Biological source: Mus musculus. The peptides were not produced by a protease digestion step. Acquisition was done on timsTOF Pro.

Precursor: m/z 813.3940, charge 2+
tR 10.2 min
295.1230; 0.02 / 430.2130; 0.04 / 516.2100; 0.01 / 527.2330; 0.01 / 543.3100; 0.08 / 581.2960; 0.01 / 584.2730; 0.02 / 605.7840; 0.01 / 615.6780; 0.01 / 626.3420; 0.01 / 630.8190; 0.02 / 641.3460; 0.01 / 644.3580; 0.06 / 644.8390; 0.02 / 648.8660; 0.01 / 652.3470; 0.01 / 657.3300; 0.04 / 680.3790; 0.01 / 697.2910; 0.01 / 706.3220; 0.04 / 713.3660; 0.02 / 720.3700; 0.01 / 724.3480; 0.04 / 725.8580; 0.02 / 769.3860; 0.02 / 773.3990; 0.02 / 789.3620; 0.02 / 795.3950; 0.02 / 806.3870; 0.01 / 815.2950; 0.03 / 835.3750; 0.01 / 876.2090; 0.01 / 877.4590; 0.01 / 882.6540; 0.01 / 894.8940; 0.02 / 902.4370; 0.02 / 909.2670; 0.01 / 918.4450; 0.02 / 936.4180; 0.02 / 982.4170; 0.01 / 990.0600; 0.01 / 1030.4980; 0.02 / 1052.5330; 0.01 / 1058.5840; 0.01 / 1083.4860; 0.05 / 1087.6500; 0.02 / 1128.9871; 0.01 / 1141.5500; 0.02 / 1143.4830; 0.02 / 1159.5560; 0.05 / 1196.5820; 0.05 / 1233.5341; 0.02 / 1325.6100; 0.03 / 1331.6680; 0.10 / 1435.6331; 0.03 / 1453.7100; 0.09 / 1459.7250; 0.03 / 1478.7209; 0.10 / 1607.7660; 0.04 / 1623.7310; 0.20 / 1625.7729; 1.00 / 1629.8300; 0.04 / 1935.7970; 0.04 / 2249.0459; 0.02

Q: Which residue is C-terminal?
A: E = glutamate.

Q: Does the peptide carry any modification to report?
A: The answer is no.

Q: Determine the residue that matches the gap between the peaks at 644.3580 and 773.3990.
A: For a gap of 129.0410, the match is glutamate (E), with residue mass 129.0426.

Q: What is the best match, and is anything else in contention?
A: TAKELTEEKETAFE
Confidence: near certain

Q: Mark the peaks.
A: 295.1230 y2, 724.3480 y6, 982.4170 y8, 1083.4860 y9, 1196.5820 y10, 1325.6100 y11, 1453.7100 y12, 543.3100 b5, 644.3580 b6, 773.3990 b7, 902.4370 b8, 630.8190 b11++, 1331.6680 b12, 1478.7209 b13, 835.3750 y7-H2O, 626.3420 b6-H2O, 657.3300 b12-H2O++, 1625.7729 parent

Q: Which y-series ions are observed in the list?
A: y2, y6, y8, y9, y10, y11 and y12.

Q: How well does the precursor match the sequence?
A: Calculated m/z: 813.3989; error: -6.0 ppm.

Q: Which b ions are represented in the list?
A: b5, b6, b7, b8, b11, b12 and b13.